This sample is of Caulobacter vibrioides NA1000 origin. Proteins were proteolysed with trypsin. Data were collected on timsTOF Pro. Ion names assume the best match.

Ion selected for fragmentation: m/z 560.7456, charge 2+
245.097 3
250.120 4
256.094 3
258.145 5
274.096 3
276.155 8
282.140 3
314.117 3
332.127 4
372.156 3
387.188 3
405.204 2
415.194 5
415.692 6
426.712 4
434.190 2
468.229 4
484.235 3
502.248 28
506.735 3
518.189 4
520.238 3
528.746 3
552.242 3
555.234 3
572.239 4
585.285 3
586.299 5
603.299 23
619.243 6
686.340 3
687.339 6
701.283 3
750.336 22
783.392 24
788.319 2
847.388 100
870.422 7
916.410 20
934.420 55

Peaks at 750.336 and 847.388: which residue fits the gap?
The residue matching the gap of 97.052 is proline (P), residue mass 97.053.

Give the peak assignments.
[(276.155, "y2 +EK"), (405.204, "y3 +E"), (502.248, "y4 +P"), (603.299, "y5 +T"), (750.336, "y6 +M(ox)"), (847.388, "y7 +P"), (934.420, "y8 +S"), (518.189, "b5"), (619.243, "b6 +T"), (258.145, "y2-H2O"), (387.188, "y3-H2O"), (484.235, "y4-H2O"), (585.285, "y5-H2O"), (686.340, "y6-CH4SO"), (783.392, "y7-CH4SO"), (415.194, "y7-H2O^2"), (870.422, "y8-CH4SO"), (916.410, "y8-H2O"), (256.094, "b3-H2O"), (528.746, "parent-CH4SO^2"), (552.242, "parent-NH3^2"), (245.097, "internal PM(ox)"), (314.117, "internal SPM(ox)-H2O"), (332.127, "internal SPM(ox)"), (572.239, "internal PM(ox)TPE"), (701.283, "internal PM(ox)TPEE")]

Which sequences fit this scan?
GESPM(ox)TPEEK
Confidence: 99%
Also possible: nothing close

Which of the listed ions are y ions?
y2, y3, y4, y5, y6, y7 and y8.